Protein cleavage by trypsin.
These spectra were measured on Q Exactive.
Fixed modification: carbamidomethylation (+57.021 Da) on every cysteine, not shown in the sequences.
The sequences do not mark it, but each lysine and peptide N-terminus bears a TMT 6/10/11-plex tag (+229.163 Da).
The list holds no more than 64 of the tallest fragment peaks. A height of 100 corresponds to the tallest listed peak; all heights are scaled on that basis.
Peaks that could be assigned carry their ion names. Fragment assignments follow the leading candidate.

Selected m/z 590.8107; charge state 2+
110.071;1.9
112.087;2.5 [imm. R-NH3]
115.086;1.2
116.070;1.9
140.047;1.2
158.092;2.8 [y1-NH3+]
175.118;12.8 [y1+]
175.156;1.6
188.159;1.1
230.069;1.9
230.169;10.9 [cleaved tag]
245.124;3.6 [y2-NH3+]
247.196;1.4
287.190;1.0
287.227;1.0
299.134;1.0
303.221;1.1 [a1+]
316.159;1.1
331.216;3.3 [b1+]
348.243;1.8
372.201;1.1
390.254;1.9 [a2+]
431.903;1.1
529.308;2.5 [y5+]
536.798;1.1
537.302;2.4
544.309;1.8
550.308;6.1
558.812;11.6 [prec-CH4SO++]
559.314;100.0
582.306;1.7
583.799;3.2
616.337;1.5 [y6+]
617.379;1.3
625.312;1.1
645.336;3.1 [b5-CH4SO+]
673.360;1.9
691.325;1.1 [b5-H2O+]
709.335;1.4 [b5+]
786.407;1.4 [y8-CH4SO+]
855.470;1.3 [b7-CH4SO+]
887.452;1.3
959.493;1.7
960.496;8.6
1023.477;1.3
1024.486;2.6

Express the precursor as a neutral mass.
Result 1179.607 Da; calc: (m/z − 1.00728) × 2.

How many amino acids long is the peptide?
9 amino acid residues.

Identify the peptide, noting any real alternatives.
1. TSM(ox)SGPLSR, 0.99